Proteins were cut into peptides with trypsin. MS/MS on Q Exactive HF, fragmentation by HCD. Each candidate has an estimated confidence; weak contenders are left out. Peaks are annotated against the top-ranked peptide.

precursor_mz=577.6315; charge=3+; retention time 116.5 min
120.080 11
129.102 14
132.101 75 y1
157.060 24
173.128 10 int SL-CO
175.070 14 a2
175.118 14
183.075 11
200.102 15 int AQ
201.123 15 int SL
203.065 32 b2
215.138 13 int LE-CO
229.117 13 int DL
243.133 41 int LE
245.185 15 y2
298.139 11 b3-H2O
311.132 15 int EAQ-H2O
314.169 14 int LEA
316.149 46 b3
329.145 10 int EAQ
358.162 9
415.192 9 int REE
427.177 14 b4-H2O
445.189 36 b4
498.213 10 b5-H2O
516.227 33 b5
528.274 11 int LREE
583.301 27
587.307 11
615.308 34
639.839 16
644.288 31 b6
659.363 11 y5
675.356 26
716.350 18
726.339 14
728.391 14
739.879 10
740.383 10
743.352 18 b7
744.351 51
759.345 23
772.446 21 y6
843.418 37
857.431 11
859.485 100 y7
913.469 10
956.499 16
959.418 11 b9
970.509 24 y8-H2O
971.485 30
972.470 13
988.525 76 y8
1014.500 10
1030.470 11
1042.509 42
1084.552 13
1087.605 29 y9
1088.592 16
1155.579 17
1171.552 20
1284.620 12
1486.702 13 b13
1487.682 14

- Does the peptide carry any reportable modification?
  No.

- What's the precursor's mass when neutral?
  A neutral mass of 1729.873 Da follows from (m/z − 1.00728) × 3.

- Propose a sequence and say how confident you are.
  SDLEAQVESLREELL 0.99

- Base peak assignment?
  m/z 859.485: y7, the last 7 residues (SLREELL), charge 1+.

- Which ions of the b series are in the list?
  b2, b3, b4, b5, b6, b7, b9 and b13.

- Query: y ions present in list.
  y1, y2, y5, y6, y7, y8 and y9.

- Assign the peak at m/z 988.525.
  m/z 988.525, ion y8, the last 8 residues (ESLREELL), charge 1+.